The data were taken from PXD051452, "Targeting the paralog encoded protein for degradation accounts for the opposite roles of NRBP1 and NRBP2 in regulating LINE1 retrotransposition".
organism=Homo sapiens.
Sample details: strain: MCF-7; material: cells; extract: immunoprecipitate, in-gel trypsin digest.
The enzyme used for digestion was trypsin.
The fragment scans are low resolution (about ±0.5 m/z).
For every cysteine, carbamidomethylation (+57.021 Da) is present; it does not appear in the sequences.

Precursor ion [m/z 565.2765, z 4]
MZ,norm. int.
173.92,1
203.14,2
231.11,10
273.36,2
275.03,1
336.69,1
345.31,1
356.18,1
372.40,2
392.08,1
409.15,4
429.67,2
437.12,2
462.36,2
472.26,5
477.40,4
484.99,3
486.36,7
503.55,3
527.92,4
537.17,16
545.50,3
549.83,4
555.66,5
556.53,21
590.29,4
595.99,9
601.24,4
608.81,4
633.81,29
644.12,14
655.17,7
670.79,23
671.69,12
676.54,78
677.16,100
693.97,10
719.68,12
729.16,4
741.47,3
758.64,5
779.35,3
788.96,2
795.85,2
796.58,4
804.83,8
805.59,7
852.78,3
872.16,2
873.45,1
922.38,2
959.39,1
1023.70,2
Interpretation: TEELNREVAGHTE(+14.02)QLQM(+15.99)SR
Assignment confidence: 80%
Labelled peaks: 203.14 (a2), 231.11 (b2), 409.15 (y3), 486.36 (b8++), 537.17 (y4), 595.99 (y15+++), 608.81 (y10++), 633.81 (y16+++), 644.12 (y11++), 670.79 (y17-H2O+++), 677.16 (y17+++), 693.97 (y12++), 719.68 (y18+++), 758.64 (y13++), 804.83 (b14++)